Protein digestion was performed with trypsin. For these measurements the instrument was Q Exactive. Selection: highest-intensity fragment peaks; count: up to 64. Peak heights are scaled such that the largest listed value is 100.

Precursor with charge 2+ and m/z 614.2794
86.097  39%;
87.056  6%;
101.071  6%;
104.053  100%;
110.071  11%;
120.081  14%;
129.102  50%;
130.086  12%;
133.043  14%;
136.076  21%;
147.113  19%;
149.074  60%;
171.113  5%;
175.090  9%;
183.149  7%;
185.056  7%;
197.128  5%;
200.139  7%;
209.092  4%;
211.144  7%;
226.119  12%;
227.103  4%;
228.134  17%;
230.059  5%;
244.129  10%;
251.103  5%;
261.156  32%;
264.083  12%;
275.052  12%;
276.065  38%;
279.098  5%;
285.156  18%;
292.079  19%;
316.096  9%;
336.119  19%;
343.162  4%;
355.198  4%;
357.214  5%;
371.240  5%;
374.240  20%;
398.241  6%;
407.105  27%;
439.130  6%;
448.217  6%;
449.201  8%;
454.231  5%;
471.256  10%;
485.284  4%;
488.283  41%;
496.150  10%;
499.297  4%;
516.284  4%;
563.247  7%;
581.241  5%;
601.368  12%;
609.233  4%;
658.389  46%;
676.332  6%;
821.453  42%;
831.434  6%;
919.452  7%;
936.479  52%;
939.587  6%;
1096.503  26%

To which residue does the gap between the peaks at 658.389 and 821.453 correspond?
The step is 163.064; tyrosine (Y) has residue mass 163.063 and matches it.

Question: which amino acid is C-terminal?
Lysine (K)

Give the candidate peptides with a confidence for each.
MC(cam)DYGINLNK, 99%

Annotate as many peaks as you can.
y1+ +K = 147.113; y2+ +N = 261.156; y3+ +L = 374.240; y4+ +N = 488.283; y5+ +I = 601.368; y6+ +G = 658.389; y7+ +Y = 821.453; y8+ +D = 936.479; y9+ +C(cam) = 1096.503; b2+ +MC(cam) = 292.079; b3+ +D = 407.105; y1-H2O+ = 129.102; y1-NH3+ = 130.086; y2-NH3+ = 244.129; y3-NH3+ = 357.214; y4-NH3+ = 471.256; y8-NH3+ = 919.452; a2+ = 264.083; internal GI = 171.113; internal IN-CO = 200.139; internal IN = 228.134; internal DY-CO = 251.103; internal C(cam)D = 276.065; internal DY = 279.098; internal GIN = 285.156; internal DYG = 336.119; internal GINL = 398.241; internal C(cam)DY = 439.130; internal YGIN = 448.217; internal DYGI = 449.201; internal C(cam)DYG = 496.150; L/I immonium = 86.097; N immonium = 87.056; M immonium = 104.053; C(cam) immonium = 133.043; Y immonium = 136.076

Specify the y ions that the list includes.
y1, y2, y3, y4, y5, y6, y7, y8 and y9.

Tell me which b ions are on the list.
b2 and b3.